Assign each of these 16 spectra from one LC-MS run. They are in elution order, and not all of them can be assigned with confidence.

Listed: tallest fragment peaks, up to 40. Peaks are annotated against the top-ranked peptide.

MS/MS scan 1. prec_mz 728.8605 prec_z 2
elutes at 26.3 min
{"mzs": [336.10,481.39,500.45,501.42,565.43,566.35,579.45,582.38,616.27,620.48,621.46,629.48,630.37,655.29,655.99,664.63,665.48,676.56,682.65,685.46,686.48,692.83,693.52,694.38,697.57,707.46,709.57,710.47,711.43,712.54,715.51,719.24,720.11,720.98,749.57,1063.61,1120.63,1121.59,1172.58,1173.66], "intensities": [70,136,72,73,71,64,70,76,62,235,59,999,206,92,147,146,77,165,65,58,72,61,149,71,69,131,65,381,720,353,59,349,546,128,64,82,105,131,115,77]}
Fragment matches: b3 at 336.10 | b5 at 579.45 | y10-H2O(2+) at 620.48 | y10(2+) at 629.48 | b6 at 707.46 | p-H2O(2+) at 719.24 | y6 at 749.57 | y8 at 1063.61 | y9 at 1120.63 | b10 at 1172.58 | b10 M+1 at 1173.66
Proposed peptide: VVHGWQSSYQHK with an M+1 precursor, 99%
Neutral mass: 1455.706 Da (M+1 peak)

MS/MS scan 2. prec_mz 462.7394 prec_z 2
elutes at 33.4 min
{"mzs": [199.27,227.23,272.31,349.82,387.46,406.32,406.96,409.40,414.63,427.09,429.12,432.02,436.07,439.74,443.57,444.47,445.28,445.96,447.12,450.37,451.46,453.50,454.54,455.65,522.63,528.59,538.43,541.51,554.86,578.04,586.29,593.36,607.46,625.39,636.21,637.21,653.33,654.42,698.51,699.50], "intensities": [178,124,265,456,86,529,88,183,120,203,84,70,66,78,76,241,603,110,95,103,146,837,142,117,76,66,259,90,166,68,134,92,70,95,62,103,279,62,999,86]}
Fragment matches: a2 at 199.27 | b2 at 227.23 | y2 at 272.31 | y5(2+) at 349.82 | b3 at 387.46 | y6(2+) at 406.32 | y3 at 409.40 | p-H2O(2+) at 453.50 | y4 at 538.43 | b5 at 653.33 | b5 M+1 at 654.42 | y5 at 698.51 | y5 M+1 at 699.50
Proposed peptide: ILC[Carbamidomethyl]EHPR, 99%
Neutral mass: 923.464 Da

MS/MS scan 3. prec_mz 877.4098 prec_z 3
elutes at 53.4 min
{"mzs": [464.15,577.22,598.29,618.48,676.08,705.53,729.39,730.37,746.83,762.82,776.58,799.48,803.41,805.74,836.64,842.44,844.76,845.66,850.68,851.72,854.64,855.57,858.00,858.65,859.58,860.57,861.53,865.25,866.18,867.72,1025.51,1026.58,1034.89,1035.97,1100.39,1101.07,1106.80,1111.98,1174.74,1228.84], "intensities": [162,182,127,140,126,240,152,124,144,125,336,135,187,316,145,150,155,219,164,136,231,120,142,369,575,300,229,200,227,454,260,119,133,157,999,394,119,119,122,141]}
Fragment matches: b13(2+) at 676.08 | y6 at 705.53 | b15(2+) at 746.83 | y21(3+) at 776.58 | b7-NH3 at 799.48 | b16(2+) at 803.41 | y22(3+) at 805.74 | a8 at 859.58 | y7 at 865.25 | y8 at 1025.51 | y8 M+1 at 1026.58 | y20(2+) at 1100.39 | b21(2+) at 1106.80 | b23(2+) at 1228.84
Proposed peptide: SESKPIC[Propionamide]AIGHGVAALC[Carbamidomethyl]C[Carbamidomethyl]ATNEDR, 30%
Neutral mass: 2629.208 Da

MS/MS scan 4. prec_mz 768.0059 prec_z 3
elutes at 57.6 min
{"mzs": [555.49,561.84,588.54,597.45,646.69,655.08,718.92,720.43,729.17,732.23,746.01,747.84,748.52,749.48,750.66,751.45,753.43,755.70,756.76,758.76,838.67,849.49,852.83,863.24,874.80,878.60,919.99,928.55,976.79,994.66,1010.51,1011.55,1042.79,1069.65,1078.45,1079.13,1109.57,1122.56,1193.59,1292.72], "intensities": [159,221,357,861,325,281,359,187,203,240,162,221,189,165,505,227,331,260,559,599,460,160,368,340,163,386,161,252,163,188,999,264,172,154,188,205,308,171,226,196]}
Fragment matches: y10(2+) at 555.49 | b10-H2O(2+) at 588.54 | b10(2+) at 597.45 | b11(2+) at 646.69 | y12(2+) at 655.08 | y13(2+) at 718.92 | b12(2+) at 720.43 | y7 at 748.52 | b6 at 753.43 | b7-NH3 at 849.49 | y8 at 863.24 | y16(2+) at 874.80 | b16(2+) at 928.55 | b8 at 994.66 | y9 at 1010.51 | y9 M+1 at 1011.55 | b19-H2O(2+) at 1069.65 | b19(2+) or y19-H2O(2+) at 1078.45 | y10 at 1109.57 | b9 at 1122.56 | b10 at 1193.59 | b11 at 1292.72
Proposed peptide: QFYDQALQQAVM[Oxidation]DDDAN[Deamidated]NAK, 45%; QFYDQALQQAVM[Oxidation]DDDANN[Deamidated]AK, 40%
Neutral mass: 2300.996 Da

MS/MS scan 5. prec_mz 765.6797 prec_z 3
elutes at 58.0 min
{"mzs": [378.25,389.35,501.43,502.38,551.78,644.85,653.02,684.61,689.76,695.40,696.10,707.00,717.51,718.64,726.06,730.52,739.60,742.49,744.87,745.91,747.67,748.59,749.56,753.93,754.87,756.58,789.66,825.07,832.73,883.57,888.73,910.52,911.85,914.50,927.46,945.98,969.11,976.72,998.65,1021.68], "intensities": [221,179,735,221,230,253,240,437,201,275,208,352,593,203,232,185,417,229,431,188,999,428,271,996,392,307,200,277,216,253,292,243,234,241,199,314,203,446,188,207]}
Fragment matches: y4 at 501.43 | y4 M+1 at 502.38 | y6 at 717.51 | y6 M+1 at 718.64 | b13-H2O(2+) at 744.87 | b13(2+) at 753.93 | b14(2+) or y14(2+) at 789.66 | b15(2+) at 832.73 | y16(2+) at 911.85 | b17(2+) at 945.98
Proposed peptide: QPVFEDMTDIDQSASEPQTR with an M+1 precursor, 85%
Neutral mass: 2294.017 Da (M+1 peak)

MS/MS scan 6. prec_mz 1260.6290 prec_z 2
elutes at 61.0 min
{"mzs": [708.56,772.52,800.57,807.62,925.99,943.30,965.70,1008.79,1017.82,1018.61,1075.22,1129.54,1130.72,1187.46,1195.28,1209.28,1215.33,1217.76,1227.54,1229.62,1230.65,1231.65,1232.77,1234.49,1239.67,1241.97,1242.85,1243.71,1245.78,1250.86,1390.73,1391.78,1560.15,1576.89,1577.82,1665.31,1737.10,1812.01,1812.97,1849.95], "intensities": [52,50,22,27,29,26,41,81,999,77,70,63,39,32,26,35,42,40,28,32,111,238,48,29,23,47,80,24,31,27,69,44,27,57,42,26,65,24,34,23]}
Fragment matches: y6 at 708.56 | y7 at 807.62 | y9 at 965.70 | y19-H2O(2+) at 1008.79 | y19(2+) at 1017.82 | y20(2+) at 1075.22 | b10 at 1129.54 | b10 M+1 at 1130.72 | a11 at 1229.62 | b11-H2O at 1239.67 | y12-NH3 at 1245.78 | y13 at 1390.73 | y13 M+1 at 1391.78 | y15 at 1576.89 | y15 M+1 at 1577.82 | y16 at 1737.10 | b17 at 1812.01 | y17 at 1849.95
Proposed peptide: IQEDPSLC[Carbamidomethyl]GEKPSISAVTMELSK with an M+1 precursor, 90%
Neutral mass: 2519.243 Da (M+1 peak)

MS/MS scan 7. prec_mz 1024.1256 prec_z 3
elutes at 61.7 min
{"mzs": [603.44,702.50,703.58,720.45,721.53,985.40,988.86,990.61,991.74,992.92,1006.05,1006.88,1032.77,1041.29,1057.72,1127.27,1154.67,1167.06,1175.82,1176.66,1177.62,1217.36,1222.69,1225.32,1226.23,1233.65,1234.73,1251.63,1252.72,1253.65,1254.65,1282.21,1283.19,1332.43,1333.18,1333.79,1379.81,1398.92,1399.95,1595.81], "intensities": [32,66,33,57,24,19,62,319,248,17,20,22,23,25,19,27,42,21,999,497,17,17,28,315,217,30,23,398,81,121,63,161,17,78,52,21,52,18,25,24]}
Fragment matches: b7 at 720.45 | b7 M+1 at 721.53 | y20-H2O(2+) at 1167.06 | y20(2+) at 1175.82 | y21(2+) or b22-NH3(2+) at 1225.32 | b22(2+) at 1233.65 | y22(2+) at 1282.21
Proposed peptide: YDGATIVPGDQGADYQ[Deamidated]HFIQQC[Carbamidomethyl]TDDVR, 30%; YDGATIVPGDQGADYQHFIQ[Deamidated]QC[Carbamidomethyl]TDDVR, 25%; YDGATIVPGDQGADYQHFIQQ[Deamidated]C[Carbamidomethyl]TDDVR, 20%; YDGATIVPGDQGADYQHFIQQC[Carbamidomethyl]TDDVR with an M+1 precursor, 10%
Neutral mass: 3069.355 Da

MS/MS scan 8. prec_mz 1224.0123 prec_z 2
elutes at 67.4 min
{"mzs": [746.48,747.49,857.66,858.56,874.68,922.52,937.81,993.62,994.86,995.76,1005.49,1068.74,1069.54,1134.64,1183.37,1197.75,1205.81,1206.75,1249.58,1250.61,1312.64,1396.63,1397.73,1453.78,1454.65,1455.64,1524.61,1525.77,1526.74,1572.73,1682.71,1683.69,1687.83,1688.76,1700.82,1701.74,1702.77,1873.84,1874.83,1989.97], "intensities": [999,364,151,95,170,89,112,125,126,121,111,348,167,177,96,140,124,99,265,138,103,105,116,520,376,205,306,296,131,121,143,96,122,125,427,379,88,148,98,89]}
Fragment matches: y8 at 746.48 | y8 M+1 at 747.49 | y9-NH3 at 857.66 | y9-NH3 M+1 at 858.56 | y9 at 874.68 | b7 at 922.52 | y18(2+) at 937.81 | b8 at 993.62 | y10 at 1005.49 | y20(2+) at 1068.74 | y11 at 1134.64 | b10 at 1197.75 | y12 at 1249.58 | y12 M+1 at 1250.61 | b11 at 1312.64 | y13 at 1396.63 | y14 at 1453.78 | y14 M+1 at 1454.65 | y15 at 1524.61 | y15 M+1 at 1525.77 | b13 at 1572.73 | b14-H2O at 1682.71 | b14-H2O M+1 at 1683.69 | y16 at 1687.83 | y16 M+1 at 1688.76 | b14 at 1700.82 | b14 M+1 at 1701.74 | y18 at 1873.84 | y18 M+1 at 1874.83
Proposed peptide: FYFN[Deamidated]GEYAGFDEMQPTAESGGK with an M+1 precursor, 90%
Neutral mass: 2446.010 Da (M+1 peak)

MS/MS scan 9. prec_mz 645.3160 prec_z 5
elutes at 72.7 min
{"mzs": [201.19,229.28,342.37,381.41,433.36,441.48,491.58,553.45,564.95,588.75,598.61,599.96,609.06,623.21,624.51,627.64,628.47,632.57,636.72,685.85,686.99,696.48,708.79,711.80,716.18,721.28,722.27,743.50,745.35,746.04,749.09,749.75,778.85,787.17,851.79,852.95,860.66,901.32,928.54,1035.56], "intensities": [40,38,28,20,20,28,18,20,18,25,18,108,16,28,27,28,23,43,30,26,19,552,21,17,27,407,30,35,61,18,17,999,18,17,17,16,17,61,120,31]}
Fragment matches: a2 at 201.19 | b2 at 229.28 | b3 at 342.37 | b4 at 441.48 | y11(2+) at 743.50 | y14(2+) at 901.32
Proposed peptide: DILVGLSHLESADAGEEDLEQQFHYHLR with an M+1 precursor, 65%
Neutral mass: 3221.544 Da (M+1 peak)

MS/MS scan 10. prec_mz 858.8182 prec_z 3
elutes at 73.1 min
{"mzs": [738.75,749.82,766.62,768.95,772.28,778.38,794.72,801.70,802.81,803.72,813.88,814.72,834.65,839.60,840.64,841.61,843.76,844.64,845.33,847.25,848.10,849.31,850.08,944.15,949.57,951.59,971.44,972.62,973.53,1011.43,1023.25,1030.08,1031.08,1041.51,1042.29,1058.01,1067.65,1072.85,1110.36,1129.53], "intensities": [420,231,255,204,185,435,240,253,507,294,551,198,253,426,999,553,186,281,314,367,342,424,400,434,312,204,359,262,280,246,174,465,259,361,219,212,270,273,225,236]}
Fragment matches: no assignments
Proposed peptide: unassigned
Neutral mass: 2573.433 Da

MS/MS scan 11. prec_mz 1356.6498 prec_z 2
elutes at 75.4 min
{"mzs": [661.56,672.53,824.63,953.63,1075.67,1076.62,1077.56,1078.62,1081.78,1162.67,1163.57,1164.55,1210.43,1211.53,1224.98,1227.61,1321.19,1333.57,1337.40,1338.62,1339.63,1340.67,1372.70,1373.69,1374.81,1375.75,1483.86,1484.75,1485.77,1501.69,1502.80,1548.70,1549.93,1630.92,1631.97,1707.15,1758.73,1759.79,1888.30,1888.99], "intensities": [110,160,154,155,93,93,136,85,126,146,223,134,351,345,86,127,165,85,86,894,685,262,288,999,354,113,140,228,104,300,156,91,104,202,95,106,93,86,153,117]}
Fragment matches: b5 at 661.56 | y6 at 672.53 | b6 at 824.63 | b7 at 953.63 | y18(2+) at 1075.67 | b8 at 1081.78 | y10 at 1163.57 | y10 M+1 at 1164.55 | b9 at 1210.43 | b10 at 1338.62 | b10 M+1 at 1339.63 | y12 at 1373.69 | y12 M+1 at 1374.81 | y13-H2O at 1483.86 | y13-NH3 at 1484.75 | y13-NH3 M+1 at 1485.77 | y13 at 1501.69 | y13 M+1 at 1502.80 | b12 at 1548.70 | y14 at 1630.92 | y14 M+1 at 1631.97 | y15 at 1758.73 | y15 M+1 at 1759.79
Proposed peptide: YVWLVYEQEQPLSC[Carbamidomethyl]DEPILSN[Deamidated]K with an M+1 precursor, 90%
Neutral mass: 2711.285 Da (M+1 peak)

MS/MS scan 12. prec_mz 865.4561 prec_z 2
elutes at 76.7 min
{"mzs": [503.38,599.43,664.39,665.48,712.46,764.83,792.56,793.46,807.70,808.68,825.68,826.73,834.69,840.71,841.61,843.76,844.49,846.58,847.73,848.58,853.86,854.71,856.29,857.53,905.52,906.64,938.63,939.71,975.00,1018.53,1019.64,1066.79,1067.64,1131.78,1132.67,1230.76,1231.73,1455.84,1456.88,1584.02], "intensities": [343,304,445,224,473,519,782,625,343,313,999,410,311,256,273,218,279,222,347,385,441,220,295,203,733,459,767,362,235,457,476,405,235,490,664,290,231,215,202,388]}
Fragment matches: y4 at 503.38 | b6 at 599.43 | b7 at 712.46 | y13(2+) at 764.83 | y6 at 792.56 | b8 at 825.68 | b8 M+1 at 826.73 | p-H2O(2+) at 856.29 | y7 at 905.52 | y7 M+1 at 906.64 | b9 at 938.63 | b9 M+1 at 939.71 | y8 at 1018.53 | y9 at 1131.78 | y10 at 1230.76 | y10 M+1 at 1231.73 | b13 at 1455.84 | b13 M+1 at 1456.88 | b14 at 1584.02
Proposed peptide: SDPSIVLLLQ[Deamidated]C[Carbamidomethyl]DIQK, 65%; SDPSIVLLLQC[Carbamidomethyl]DIQ[Deamidated]K, 30%
Neutral mass: 1728.898 Da

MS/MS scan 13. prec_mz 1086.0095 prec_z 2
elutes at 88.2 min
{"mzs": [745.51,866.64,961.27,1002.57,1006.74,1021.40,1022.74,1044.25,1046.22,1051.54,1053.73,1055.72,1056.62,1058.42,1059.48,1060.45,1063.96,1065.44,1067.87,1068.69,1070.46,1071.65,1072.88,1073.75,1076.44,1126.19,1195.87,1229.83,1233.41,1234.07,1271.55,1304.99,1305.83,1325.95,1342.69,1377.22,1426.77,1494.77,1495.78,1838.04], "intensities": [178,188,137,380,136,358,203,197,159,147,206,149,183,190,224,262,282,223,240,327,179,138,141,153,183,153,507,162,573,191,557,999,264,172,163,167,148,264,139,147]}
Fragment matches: no assignments
Proposed peptide: none found
Neutral mass: 2170.004 Da

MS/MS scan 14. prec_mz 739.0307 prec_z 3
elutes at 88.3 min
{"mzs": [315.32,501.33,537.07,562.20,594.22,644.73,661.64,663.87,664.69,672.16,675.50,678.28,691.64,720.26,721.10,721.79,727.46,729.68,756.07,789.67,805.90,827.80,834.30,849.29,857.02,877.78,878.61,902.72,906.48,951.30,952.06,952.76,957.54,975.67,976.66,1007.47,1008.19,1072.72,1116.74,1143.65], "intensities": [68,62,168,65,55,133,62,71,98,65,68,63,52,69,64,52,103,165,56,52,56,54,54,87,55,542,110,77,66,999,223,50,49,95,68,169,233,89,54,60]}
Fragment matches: no assignments
Proposed peptide: unidentified
Neutral mass: 2214.070 Da

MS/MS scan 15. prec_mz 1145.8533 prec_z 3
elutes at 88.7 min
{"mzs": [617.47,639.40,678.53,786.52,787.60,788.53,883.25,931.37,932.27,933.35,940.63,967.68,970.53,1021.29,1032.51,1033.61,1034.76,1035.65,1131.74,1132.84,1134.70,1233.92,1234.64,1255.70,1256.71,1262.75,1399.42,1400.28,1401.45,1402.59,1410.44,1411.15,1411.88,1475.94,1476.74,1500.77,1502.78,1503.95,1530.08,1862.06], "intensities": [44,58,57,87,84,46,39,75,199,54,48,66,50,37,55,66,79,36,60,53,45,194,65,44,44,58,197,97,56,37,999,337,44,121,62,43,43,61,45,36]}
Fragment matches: b5 at 617.47 | y6 at 678.53 | b8 at 970.53 | y9-H2O at 1032.51 | y9-NH3 at 1033.61 | y19(2+) at 1134.70 | y21(2+) at 1233.92 | y11 at 1262.75 | b24-H2O(2+) at 1399.42 | y24(2+) at 1410.44 | y25(2+) at 1475.94
Proposed peptide: DIEQMPQQPTYVQALFDFDPQEDGELGFR plus a sodium ion in place of a proton (+21.982 Da), site not determined, 40%
Neutral mass: 3434.538 Da

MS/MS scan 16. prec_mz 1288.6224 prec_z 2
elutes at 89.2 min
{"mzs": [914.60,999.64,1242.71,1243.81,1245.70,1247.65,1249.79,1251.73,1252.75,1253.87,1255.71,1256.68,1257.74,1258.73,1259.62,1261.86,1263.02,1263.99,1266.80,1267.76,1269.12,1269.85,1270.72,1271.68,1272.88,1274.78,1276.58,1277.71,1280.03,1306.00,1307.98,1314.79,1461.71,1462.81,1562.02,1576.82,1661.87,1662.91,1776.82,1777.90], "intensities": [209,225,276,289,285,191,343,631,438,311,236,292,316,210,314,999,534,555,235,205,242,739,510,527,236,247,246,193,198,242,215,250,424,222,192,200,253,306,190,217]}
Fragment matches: b9 at 914.60 | y8 at 999.64 | b12-H2O at 1243.81 | b12 at 1261.86 | b12 M+1 at 1263.02 | p-NH3(2+) at 1280.03 | y11 at 1314.79 | y12 at 1461.71 | y12 M+1 at 1462.81 | b15 at 1576.82 | y14 at 1661.87 | y14 M+1 at 1662.91 | y15 at 1776.82 | y15 M+1 at 1777.90
Proposed peptide: KVNAEGTVDTVFSEVC[Carbamidomethyl]TYLDSLK with an M+1 precursor, 45%; KVN[Deamidated]AEGTVDTVFSEVC[Carbamidomethyl]TYLDSLK, 5%
Neutral mass: 2575.230 Da (M+1 peak)

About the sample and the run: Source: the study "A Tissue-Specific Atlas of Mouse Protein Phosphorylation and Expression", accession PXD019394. Sample: Mus musculus. Tissue protein extracts separated by SDS-PAGE (65 µg), gel slices digested in-gel with trypsin; phosphopeptides enriched by SCX fractionation and IMAC; LC-MS/MS on LTQ-Velos-Orbitrap. Experimental condition: run type: fraction series; material: brain; extract: whole proteome, in-gel tryptic digest; fraction: 11. Peptides were generated by digestion with trypsin. The data were collected using CID fragmentation. Low-resolution MS/MS; allow 0.5 m/z on fragment masses.